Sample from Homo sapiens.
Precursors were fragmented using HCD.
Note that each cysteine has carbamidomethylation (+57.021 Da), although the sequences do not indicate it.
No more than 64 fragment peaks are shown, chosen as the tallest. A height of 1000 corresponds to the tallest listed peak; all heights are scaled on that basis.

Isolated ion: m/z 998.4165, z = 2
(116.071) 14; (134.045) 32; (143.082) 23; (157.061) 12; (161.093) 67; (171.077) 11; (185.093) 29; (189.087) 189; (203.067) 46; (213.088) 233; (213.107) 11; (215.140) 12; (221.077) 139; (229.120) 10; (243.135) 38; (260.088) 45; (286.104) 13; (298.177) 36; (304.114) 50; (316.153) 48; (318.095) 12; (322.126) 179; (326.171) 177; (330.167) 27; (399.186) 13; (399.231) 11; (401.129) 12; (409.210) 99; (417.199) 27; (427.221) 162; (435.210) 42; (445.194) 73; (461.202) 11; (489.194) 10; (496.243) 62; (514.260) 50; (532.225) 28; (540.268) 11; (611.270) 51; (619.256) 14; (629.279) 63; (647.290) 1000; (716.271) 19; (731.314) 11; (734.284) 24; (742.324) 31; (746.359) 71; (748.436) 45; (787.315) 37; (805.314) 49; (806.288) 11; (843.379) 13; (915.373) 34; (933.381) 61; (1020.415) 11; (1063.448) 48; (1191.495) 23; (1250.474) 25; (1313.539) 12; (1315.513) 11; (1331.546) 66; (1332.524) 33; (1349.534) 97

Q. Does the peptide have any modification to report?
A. No modifications to list.

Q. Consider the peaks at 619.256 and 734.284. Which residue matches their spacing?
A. Measured gap 115.028 versus residue mass 115.027: a match to aspartate (D).

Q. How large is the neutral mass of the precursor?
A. First m/z − 1.00728, then × 2: 1994.818 Da.

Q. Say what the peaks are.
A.
- 134.05: y1
- 161.09: internal TS-CO
- 171.08: internal TS-H2O
- 185.09: internal PD-CO
- 189.09: internal TS
- 203.07: b2
- 213.09: internal PD
- 215.14: internal IT
- 221.08: y2
- 229.12: internal DL
- 243.14: internal LE
- 304.11: y3-H2O
- 316.15: b3
- 318.10: internal SDD
- 322.13: y3
- 326.17: internal PDI
- 330.17: internal LES
- 417.20: y4-H2O
- 427.22: internal PDIT
- 435.21: y4
- 445.19: b4
- 532.23: b5
- 619.26: b6
- 629.28: y6-H2O
- 647.29: y6
- 716.27: b7-H2O
- 734.28: b7
- 746.36: y7
- 787.32: b8-H2O
- 843.38: y8-H2O
- 915.37: b9-H2O
- 933.38: b9
- 1020.42: b10
- 1063.45: y10
- 1191.50: y11
- 1250.47: b12
- 1349.53: b13

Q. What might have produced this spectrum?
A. SDLESSDAQSDDVPDITSD - 99%